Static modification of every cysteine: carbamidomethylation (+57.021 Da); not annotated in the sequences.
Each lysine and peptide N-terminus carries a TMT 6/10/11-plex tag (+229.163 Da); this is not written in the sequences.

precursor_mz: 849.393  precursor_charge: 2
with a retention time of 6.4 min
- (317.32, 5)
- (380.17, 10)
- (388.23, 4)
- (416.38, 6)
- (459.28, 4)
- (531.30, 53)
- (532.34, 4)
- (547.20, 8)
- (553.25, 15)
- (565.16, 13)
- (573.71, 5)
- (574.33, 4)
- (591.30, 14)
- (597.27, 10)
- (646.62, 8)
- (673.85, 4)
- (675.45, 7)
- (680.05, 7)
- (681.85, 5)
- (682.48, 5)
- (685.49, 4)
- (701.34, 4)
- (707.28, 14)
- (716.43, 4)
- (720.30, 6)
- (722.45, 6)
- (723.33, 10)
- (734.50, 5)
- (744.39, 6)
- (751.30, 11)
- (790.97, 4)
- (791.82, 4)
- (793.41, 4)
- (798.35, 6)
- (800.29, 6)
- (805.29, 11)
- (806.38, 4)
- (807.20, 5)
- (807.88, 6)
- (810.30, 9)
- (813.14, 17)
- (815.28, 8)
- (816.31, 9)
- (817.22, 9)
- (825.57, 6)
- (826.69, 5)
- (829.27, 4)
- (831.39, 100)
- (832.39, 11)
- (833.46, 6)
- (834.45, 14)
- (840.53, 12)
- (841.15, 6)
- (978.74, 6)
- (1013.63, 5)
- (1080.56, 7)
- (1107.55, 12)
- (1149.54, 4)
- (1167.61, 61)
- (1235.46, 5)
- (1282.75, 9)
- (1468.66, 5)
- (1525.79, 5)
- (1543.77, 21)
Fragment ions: 591.30 is y6, 720.30 is y7 +E, 1080.56 is y11, 1167.61 is y12 +S, 1282.75 is y13 +D, 317.32 is b1 +S, 416.38 is b2 +V, 531.30 is b3 +D, 675.45 is b5 +SG, 1107.55 is b9, 1235.46 is b10 +Q, 574.33 is y6-NH3, 1149.54 is y12-H2O, 744.39 is b6-H2O, 734.50 is a6, 831.39 is b7-H2O or y8-H2O, 840.53 is parent-H2O^2, 532.34 is b3 isotope
ID: SVDSGSSEEQGGSSR
Certainty: 99%
Modifications: only the fixed ones; Cleavages seen: 8 of 14; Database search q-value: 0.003; Species: Homo sapiens

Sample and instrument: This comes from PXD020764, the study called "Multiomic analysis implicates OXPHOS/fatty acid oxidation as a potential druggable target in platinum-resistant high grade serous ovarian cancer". Sample source (organism): Homo sapiens. The sample: material: cells; health: high grade serous ovarian cancer; extract: acetyl-lysine peptide enrichment (acetylome); multiplexed conditions: cell line pairs (platinum-sensitive and resistant), carboplatin 8 h, 24 h or vehicle, plus bridge channel. The digestion used trypsin. Mass spectrometer: Orbitrap Fusion. Fragmentation method: CID. Low-resolution MS/MS; allow 0.5 m/z on fragment masses.